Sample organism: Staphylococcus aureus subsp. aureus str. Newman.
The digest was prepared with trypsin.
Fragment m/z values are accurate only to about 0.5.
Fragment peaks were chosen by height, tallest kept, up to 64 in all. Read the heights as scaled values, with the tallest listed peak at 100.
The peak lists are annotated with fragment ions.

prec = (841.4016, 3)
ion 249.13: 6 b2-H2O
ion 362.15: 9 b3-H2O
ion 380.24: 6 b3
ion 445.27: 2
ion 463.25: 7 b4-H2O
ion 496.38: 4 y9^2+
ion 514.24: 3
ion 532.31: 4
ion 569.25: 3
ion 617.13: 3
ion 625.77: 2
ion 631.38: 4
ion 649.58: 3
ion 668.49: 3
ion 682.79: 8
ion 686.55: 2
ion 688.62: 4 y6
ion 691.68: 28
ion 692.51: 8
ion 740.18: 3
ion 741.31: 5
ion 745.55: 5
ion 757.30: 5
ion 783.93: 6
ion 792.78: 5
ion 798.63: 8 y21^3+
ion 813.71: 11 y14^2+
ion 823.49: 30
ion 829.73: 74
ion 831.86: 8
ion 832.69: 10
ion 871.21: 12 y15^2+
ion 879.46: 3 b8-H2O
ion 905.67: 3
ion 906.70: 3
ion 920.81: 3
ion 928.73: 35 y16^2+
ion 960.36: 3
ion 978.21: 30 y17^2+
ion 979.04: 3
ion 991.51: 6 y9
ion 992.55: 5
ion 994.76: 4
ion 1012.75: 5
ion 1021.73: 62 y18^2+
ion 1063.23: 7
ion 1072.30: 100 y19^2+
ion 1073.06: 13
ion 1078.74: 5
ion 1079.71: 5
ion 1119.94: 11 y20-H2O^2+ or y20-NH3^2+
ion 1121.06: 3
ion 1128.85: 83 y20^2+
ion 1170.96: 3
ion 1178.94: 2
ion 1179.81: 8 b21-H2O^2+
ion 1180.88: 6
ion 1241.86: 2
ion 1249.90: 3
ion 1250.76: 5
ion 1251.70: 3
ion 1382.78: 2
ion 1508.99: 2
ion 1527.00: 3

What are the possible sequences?
EHLTSVDDIENYDSTDKQLATK - 99%